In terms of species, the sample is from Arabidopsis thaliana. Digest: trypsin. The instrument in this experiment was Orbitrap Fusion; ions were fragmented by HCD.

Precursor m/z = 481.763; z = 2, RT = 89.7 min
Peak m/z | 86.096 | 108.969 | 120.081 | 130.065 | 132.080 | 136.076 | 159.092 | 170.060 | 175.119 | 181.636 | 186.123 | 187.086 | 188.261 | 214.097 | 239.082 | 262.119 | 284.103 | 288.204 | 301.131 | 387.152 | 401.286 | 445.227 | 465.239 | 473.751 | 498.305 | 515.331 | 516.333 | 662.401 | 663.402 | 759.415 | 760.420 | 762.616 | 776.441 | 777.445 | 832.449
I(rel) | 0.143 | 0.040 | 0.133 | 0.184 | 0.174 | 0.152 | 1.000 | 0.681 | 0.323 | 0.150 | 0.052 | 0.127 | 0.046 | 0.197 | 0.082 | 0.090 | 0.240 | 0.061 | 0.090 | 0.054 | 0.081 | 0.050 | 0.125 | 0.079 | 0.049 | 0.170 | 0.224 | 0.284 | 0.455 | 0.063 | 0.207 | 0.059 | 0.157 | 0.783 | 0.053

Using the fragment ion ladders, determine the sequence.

In neutral form, the 2+ precursor at m/z 481.763 has a mass of 961.511 Da.

In the y series, reading runs from the C-terminus and begins at water plus a proton (19.018):
y1 175.119: +156.101 = R
y2 288.204: +113.085 = L/I
y3 401.286: +113.082 = L/I
y4 515.331: +114.045 = N
y5 662.401: +147.070 = F
y6 776.441: +114.040 = N
From the last y ion to the whole peptide (MH+): 186.08 = W

matched_peptide = WNFNLIR; calculated_mass = 961.513 Da. The steps do not tell L from I, so the letters chosen there are not shown by the ladders.

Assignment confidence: 0.99
Fragment matches:
  175.119 y1
  288.204 y2
  401.286 y3
  515.331 y4
  662.401 y5
  776.441 y6
  301.131 b2
  498.305 y4-17
  759.415 y6-17
  284.103 b2-17
  262.119 NF internal
  86.096 Imm-L/I
  120.081 Imm-F
  159.092 Imm-W